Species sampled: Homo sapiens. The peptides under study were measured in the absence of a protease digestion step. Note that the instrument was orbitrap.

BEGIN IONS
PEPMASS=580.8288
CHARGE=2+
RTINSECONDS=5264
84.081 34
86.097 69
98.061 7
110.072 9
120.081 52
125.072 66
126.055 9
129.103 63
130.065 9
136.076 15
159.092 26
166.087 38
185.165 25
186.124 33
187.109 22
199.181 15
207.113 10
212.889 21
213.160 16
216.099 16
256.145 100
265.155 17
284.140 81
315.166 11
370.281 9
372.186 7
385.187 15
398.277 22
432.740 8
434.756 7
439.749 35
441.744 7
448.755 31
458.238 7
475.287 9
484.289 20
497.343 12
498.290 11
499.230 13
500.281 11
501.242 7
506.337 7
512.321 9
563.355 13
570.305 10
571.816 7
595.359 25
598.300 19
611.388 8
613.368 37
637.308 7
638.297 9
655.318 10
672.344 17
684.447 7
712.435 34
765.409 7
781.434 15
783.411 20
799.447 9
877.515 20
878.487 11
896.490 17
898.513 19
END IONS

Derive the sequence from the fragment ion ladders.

The neutral mass calculated from the precursor m/z 580.8288 and charge 2+ is 1159.643 Da.

y-ion series, C-terminus onward, starting at 19.018 (water plus a proton):
y1 166.087: +147.069 = F
y2 265.155: +99.068 = V
y4 506.337: +241.182 = a gap that may be K + L/I (this step gives no order)
y5 563.355: +57.018 = G
y? 877.515: +314.160 = a gap that may be K + W (this step gives no order)
Subtract the last y ion from the whole peptide (MH+): 283.14 = a gap that may be P + W (this step gives no order)

Start at 1.007 (a proton) and follow the b series from the N-terminus:
b2 284.140: +283.133 = a gap that may be P + W (this step gives no order)
b3 385.187: +101.047 = T
b4 499.230: +114.043 = N
b5 598.300: +99.070 = V
b6 655.318: +57.018 = G
b7 783.411: +128.093 = K
b8 896.490: +113.079 = L/I
The whole peptide (MH+ - H2O) lies 246.15 above the last b ion, matching a gap that may be F + V (this step gives no order)

Putting the steps together: [gap 283.133]TNVGKLVF. This is not a full sequence. L stands for leucine or isoleucine, which have the same mass.

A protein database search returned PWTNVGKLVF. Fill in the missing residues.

- PW: calculated 283.132, observed 283.133
Calculated mass 1159.639 Da; observed 1159.643 Da.

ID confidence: firm, 99%
Matched peaks: 84.081 (K-NH3 immonium) | 86.097 (L/I immonium) | 120.081 (F immonium) | 159.092 (W immonium) | 166.087 (y1) | 185.165 (int. LV-CO) | 186.124 (int. GK) | 213.160 (int. LV) | 216.099 (int. TN) | 256.145 (a2) | 265.155 (y2) | 284.140 (b2) | 315.166 (int. TNV) | 372.186 (int. TNVG) | 385.187 (b3) | 398.277 (int. VGKL) | 439.749 (b8-H2O²⁺) | 448.755 (b8²⁺) | 498.290 (b9²⁺) | 499.230 (b4) | 506.337 (y4) | 563.355 (y5) | 570.305 (a5) | 571.816 (prec-H2O²⁺) | 598.300 (b5) | 637.308 (b6-H2O) | 638.297 (b6-NH3) | 655.318 (b6) | 765.409 (b7-H2O) | 783.411 (b7) | 877.515 (y8) | 878.487 (b8-H2O) | 896.490 (b8)